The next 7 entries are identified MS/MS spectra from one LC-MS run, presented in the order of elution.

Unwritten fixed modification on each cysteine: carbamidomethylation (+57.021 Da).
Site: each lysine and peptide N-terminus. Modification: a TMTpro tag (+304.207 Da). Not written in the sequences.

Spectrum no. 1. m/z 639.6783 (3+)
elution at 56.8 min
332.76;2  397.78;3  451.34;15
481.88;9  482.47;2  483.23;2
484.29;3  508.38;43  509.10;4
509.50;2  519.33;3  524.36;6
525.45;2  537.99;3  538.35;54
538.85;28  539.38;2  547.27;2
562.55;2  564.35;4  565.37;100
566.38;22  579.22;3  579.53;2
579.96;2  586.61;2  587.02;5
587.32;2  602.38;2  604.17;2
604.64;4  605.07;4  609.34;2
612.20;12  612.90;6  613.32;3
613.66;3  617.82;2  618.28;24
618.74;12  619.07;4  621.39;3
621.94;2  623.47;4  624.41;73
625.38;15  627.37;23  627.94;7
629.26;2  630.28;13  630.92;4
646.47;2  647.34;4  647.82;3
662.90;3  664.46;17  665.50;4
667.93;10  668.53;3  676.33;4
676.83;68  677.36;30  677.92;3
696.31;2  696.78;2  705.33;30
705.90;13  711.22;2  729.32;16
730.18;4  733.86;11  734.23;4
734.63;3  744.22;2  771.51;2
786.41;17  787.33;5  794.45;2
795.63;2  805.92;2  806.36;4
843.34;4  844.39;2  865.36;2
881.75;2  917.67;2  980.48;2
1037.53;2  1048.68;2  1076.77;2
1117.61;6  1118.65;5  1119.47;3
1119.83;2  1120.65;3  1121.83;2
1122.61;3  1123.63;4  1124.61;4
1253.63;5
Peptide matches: {"GYVPGSDGSEVGGK": "99%"}
Modified residues: only the fixed ones; Error: -0.3 ppm; Cleavages seen: 8 of 13; From protein: Putative membrane protein (KY5_4048, A0A291QC33); Taxon: Streptomyces formicae; Stretches of unproven order: G1-V3, P4-D7
What each peak is: y1 (451.34); b7-H2O++ (481.88); y2 (508.38); b8++ (519.33); y3 (565.37); y3 iso1 (566.38); b10-H2O++ (618.28); b3 (624.41); b3 iso1 (625.38); b10++ (627.37); y4 (664.46); y4 iso1 (665.50); b11-H2O++ (667.93); b11++ (676.83); b12++ (705.33); b13++ (733.86); b7 (980.48); b8 (1037.53); b9 (1124.61); b10 (1253.63)

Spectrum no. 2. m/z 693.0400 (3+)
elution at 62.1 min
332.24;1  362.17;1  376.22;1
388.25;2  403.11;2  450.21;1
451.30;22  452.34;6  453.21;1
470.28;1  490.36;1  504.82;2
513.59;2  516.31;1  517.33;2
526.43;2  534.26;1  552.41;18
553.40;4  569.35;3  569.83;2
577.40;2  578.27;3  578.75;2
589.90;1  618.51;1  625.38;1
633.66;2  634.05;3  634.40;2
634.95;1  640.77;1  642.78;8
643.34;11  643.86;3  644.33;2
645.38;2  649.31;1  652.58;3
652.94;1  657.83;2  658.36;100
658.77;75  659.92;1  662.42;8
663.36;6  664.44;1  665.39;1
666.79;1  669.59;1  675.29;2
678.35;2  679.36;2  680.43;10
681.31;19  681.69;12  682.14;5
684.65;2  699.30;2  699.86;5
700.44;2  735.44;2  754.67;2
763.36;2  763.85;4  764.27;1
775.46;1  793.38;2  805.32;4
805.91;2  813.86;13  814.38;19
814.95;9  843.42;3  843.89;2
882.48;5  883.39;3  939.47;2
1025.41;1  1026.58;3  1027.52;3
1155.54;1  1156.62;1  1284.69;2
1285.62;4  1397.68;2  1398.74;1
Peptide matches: {"AGGSTGFGSEELQTK": "99%"}
Modified residues: only the fixed ones; Error: -0.1 ppm; Cleavages seen: 8 of 14; From protein: Uncharacterized protein (KY5_6404c, A0A291QIL1); Taxon: Streptomyces formicae; Stretches of unproven order: A1-G6, G8-S9
What each peak is: y1 (451.30); y1 iso1 (452.34); y2 (552.41); y2 iso1 (553.40); b10-H2O++ (569.35); b10++ (578.27); b11-H2O++ (634.05); b11++ (642.78); y3-H2O (662.42); y3 (680.43); b6 (735.44); b13++ (763.85); b14++ or y13-H2O++ (813.86); b7 (882.48); b7 iso1 (883.39); b9 (1026.58); b11 (1284.69); b12 (1397.68); b12 iso1 (1398.74)

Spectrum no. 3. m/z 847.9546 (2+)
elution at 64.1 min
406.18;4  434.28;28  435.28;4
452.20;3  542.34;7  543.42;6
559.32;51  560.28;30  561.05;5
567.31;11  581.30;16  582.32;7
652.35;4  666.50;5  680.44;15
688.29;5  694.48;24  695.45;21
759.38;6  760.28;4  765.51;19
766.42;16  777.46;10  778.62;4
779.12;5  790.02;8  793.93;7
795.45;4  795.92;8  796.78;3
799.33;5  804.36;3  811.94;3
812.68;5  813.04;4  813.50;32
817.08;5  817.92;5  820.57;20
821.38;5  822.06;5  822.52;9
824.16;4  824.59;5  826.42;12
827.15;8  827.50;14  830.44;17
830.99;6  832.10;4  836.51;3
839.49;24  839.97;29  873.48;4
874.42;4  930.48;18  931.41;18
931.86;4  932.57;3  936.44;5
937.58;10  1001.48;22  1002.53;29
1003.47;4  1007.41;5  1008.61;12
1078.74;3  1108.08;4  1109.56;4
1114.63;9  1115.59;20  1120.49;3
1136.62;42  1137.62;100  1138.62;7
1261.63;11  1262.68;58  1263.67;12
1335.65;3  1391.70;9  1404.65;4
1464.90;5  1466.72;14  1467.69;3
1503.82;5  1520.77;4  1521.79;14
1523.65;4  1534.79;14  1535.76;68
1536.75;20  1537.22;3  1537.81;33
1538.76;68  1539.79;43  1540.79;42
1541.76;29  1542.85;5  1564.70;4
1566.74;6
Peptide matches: {"EFLAGNAEPTSVR": "99%"}
Modified residues: only the fixed ones; Error: -0.8 ppm; Cleavages seen: 9 of 12; From protein: Arginine deiminase (arcA, A0A291QI64); Taxon: Streptomyces formicae; Stretches of unproven order: P9-V12
What each peak is: b1 (434.28); b1 iso1 (435.28); y5-NH3 (542.34); y5 (559.32); b2 (581.30); b2 iso1 (582.32); a3 (666.50); y6 (688.29); b3 (694.48); y7 (759.38); b4 (765.51); b5 (822.52); y8 (873.48); y9 (930.48); b6 (936.44); y10 (1001.48); y11 (1114.63); b8 (1136.62); y12 (1261.63); b11-NH3 (1404.65); b12-NH3 (1503.82); b12 (1520.77)

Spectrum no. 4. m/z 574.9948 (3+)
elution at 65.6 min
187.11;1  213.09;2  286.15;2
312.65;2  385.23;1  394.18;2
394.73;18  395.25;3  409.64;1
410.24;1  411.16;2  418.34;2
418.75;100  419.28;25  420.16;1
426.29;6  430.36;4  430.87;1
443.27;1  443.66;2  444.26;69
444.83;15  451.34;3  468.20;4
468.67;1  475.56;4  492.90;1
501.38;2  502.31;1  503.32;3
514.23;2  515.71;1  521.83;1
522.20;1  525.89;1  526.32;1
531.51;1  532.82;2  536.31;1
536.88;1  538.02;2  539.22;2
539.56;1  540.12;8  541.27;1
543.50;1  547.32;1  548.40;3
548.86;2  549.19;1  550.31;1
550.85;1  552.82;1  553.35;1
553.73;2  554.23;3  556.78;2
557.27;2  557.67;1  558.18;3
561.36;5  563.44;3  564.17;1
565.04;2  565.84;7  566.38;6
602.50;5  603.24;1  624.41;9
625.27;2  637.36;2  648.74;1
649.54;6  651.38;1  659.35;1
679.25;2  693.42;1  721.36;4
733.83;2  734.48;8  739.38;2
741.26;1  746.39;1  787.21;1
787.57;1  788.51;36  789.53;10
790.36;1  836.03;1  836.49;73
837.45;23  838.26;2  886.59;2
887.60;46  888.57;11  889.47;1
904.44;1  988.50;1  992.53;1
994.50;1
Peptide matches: {"VVVGEVPDPTPGPR": "99%"}
Modified residues: only the fixed ones; Error: -0.6 ppm; Cleavages seen: 8 of 13; From protein: 2-deoxy-scyllo-inosamine dehydrogenase (KY5_1812, A0A291Q4W5); Taxon: Streptomyces formicae; Stretches of unproven order: V1-V2, P9-T10, P11-R14
What each peak is: b5++ (394.73); y8++ (418.75); y4 (426.29); b6++ (444.26); y9++ (468.20); b2 (503.32); y10++ (532.82); y11++ (561.36); b3 (602.50); y6 (624.41); y6 iso1 (625.27); b10++ (649.54); y7 (739.38); b5 (788.51); b5 iso1 (789.53); y8 (836.49); y8 iso1 (837.45); b6 (887.60); b6 iso1 (888.57)

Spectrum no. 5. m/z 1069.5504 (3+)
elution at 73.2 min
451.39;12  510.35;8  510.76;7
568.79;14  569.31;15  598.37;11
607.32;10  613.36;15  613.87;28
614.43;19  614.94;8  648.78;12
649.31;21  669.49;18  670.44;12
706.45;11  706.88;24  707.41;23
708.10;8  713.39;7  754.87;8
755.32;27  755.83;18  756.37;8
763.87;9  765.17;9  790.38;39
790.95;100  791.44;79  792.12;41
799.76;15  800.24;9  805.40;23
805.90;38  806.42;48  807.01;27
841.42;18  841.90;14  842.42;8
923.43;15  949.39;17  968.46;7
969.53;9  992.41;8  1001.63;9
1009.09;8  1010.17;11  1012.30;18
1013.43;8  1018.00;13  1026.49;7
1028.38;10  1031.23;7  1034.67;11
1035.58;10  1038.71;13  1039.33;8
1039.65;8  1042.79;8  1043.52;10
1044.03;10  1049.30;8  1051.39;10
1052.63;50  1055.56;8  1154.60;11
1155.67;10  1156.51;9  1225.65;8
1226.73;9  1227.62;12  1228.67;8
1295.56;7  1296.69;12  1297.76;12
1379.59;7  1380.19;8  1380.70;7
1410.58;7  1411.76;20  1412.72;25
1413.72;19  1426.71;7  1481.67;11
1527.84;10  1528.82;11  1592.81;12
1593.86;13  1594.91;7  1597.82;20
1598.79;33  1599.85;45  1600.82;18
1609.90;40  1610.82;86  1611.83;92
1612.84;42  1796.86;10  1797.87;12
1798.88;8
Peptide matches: {"TSNPYTSVAAETAPTPSGADESVAFK": "90%"}
Modified residues: only the fixed ones; Error: +0.6 ppm; Cleavages seen: 13 of 25; From protein: Lipoprotein (KY5_4670c, A0A291QDP4); Taxon: Streptomyces formicae; Stretches of unproven order: T1-N3, P4-T6, A10-E11, P14-T15, P16-S17, G18-V23
What each peak is: y1 (451.39); y2 (598.37); b3 (607.32); y9++ (614.43); y3 (669.49); y11++ (706.45); b11++ (713.39); b13-H2O++ (790.38); b13++ (799.76); y13++ (805.90); y14++ (841.42); b6 (968.46); b18-H2O++ (1010.17); b7 (1055.56); b8 (1154.60); b9 (1225.65); y9 (1227.62); y9 iso1 (1228.67); b10 or y10-H2O (1296.69); y11 (1411.76); b13 (1597.82); y13 (1609.90)

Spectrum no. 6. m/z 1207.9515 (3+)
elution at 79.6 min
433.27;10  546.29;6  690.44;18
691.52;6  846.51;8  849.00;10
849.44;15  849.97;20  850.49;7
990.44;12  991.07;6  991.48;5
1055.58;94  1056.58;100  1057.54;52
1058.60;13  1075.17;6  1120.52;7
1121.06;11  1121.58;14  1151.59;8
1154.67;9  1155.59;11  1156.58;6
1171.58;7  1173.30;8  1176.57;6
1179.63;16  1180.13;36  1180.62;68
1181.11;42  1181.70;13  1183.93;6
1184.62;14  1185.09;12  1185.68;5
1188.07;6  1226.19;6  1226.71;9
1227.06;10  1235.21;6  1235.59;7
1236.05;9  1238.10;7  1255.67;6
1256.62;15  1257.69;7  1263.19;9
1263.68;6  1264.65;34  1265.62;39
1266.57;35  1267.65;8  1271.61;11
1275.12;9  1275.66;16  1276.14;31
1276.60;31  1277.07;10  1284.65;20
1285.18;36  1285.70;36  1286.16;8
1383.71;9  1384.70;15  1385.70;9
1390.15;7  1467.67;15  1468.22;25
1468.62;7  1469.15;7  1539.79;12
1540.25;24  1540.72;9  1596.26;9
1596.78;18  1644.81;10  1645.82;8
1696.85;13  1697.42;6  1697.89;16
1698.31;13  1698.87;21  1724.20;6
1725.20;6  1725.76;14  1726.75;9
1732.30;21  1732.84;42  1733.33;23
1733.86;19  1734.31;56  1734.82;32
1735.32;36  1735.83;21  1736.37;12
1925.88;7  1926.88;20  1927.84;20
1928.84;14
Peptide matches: {"QIGSPCTTDKPGECVQTVPLGTYYWR": "90%"}
Modified residues: only the fixed ones; Error: +2.0 ppm; Cleavages seen: 11 of 25; From protein: Choice-of-anchor A family protein (KY5_0764, A0A291Q2F1); Taxon: Streptomyces formicae; Stretches of unproven order: G3-S4, P5-D9, P11-E13, C14-V15, P19-T22, Y23-R26
What each peak is: b1 (433.27); b2 (546.29); b4 (690.44); b4 iso1 (691.52); b10++ (849.00); b13++ (990.44); y8 (1055.58); a8 (1121.58); y9 (1154.67); y17++ (1179.63); y10 (1255.67); b9 (1264.65); b18-H2O++ (1275.12); b18++ (1284.65); y11 (1383.71); b22++ (1468.22); b10 (1696.85); y16 (1925.88)

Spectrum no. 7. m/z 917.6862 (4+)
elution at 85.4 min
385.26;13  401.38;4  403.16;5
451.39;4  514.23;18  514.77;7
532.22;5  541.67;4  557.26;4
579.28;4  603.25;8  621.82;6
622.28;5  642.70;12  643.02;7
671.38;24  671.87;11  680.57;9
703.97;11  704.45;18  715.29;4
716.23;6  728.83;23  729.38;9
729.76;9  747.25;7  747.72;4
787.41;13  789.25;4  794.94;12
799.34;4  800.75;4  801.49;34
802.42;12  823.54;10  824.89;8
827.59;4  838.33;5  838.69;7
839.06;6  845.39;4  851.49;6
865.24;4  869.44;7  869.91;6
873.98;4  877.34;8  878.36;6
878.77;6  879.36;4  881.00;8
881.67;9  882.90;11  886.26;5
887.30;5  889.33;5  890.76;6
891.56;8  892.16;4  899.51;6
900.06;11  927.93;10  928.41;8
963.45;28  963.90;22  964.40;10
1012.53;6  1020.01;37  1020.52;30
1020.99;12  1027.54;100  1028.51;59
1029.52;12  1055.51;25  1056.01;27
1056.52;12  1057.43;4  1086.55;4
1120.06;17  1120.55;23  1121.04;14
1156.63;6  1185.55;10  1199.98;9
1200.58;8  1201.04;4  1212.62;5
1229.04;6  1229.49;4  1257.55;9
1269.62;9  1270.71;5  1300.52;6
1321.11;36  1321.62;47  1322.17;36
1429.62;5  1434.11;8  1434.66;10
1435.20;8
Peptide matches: {"RGAYGSWCVDPDSVALAECGGQPEPFGDPLR": "99%"}
Modified residues: only the fixed ones; Error: +0.0 ppm; Cleavages seen: 15 of 30; From protein: Siderophore synthetase component, ligase (KY5_5929, A0A291QHF0); Taxon: Streptomyces formicae; Stretches of unproven order: R1-V9, P11-V14, P23-E24, G27-D28, P29-R31
What each peak is: y3 (385.26); y5 (557.26); b9++ (671.38); y6 (704.45); b10++ (728.83); y7 (801.49); y7 iso1 (802.42); b14++ (927.93); b15++ (963.45); b16++ (1020.01); y9 (1027.54); y9 iso1 (1028.51); b17++ (1056.01); b18++ (1120.06); b19++ (1199.98); y11 (1212.62); b21++ (1257.55); y12 (1269.62); y12 iso1 (1270.71); b22++ (1321.11); y13 (1429.62)

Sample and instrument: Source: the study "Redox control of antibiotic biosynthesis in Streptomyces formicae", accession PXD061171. The sample originates from Streptomyces formicae. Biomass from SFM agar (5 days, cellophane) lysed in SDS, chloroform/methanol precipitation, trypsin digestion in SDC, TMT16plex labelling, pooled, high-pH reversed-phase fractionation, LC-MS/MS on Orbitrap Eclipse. The sample: material: whole-cell biomass; medium: SFM agar; time: 5 days growth. Digested with trypsin. The instrument was Orbitrap Eclipse, and the fragmentation method was CID. Fragments were measured at unit resolution, so match them within 0.5 m/z.